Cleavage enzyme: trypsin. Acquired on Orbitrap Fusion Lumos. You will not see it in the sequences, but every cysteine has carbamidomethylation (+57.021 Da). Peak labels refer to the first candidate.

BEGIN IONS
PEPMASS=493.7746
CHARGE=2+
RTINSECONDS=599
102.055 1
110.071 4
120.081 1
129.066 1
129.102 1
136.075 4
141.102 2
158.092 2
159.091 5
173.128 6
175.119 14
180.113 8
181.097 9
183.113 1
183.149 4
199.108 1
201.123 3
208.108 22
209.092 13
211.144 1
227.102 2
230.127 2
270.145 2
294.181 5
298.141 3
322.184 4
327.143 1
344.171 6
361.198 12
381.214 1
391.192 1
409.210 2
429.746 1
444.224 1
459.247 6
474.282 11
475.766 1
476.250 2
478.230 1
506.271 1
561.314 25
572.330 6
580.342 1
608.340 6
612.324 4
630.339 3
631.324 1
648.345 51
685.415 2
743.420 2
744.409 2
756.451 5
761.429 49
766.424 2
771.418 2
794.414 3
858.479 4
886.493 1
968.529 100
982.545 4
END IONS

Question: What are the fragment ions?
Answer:
y1 +R: 175.119
y2 +W: 361.198
y3 +L: 474.282
y4 +S: 561.314
y5 +S: 648.345
y6 +L: 761.429
y6++: 381.214
y7 +P: 858.479
y7++: 429.746
y1-NH3: 158.092
y2-NH3: 344.171
y5-H2O: 630.339
y5-NH3: 631.324
y6-H2O: 743.420
y6-NH3: 744.409
b2-H2O: 208.108
b2-NH3: 209.092
b4-NH3: 409.210
b6-H2O: 608.340
b7-H2O: 794.414
LS-CO internal: 173.128
LS-H2O internal: 183.113
PL-CO internal: 183.149
LS internal: 201.123
PL internal: 211.144
W immonium: 159.091

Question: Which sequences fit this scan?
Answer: {"QPLSSLWR": "99%"}
Likely interfering peptide: APLTGHSCYPEALLHFR (4+), giving y2 322.184, y3 459.247, y4 572.330, y5 685.415, y6 756.451, y8 982.545